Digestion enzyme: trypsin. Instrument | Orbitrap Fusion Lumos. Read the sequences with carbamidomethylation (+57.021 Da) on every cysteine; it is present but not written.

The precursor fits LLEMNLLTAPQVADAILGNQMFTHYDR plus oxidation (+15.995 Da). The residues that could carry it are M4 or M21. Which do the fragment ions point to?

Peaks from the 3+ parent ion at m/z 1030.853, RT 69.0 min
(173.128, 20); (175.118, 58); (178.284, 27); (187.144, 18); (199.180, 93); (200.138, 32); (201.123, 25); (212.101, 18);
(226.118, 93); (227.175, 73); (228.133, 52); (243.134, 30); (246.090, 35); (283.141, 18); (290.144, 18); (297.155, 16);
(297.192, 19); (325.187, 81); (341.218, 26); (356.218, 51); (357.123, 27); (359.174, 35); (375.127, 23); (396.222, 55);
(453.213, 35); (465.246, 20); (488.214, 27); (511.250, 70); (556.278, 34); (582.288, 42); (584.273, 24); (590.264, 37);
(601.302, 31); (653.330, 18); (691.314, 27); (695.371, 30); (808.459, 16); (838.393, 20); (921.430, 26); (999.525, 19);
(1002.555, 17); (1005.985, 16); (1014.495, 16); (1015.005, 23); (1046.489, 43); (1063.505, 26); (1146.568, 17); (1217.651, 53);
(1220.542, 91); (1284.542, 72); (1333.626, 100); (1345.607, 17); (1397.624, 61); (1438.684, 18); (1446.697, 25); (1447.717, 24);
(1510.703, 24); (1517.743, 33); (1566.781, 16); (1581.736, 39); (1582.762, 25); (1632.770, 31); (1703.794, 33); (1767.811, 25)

There is a fit between y18^2+ at 1046.489, y10 at 1284.542 and y11 at 1397.624 and M21, and none between y18^2+ at 1046.489, y10 at 1284.542 and y11 at 1397.624 and M4. The modified site is M21, giving LLEMNLLTAPQVADAILGNQM[Oxidation]FTHYDR.

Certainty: 99%
Peak annotations: y1 175.118 | y2 290.144 | y3 453.213 | y4 590.264 | y5 691.314 | y6 838.393 | y10 1284.542 | y11 1397.624 | y12 1510.703 | y13 1581.736 | y15 1767.811 | y18^2+ 1046.489 | b2 227.175 | b3 356.218 | b5 601.302 | y10-CH4SO 1220.542 | y11-CH4SO 1333.626 | y13-CH4SO 1517.743 | y14-CH4SO 1632.770 | y18-CH4SO^2+ 1014.495 | b5-NH3 584.273 | a2 199.180 | internal-APQ 297.155 | internal-PQV 325.187 | internal-NLL 341.218 | internal-MNL 359.174 | internal-APQV 396.222 | internal-LEMN 488.214 | internal-PQVAD 511.250 | internal-PQVADA 582.288 | y18-CH4SO^2+ M+1 1015.005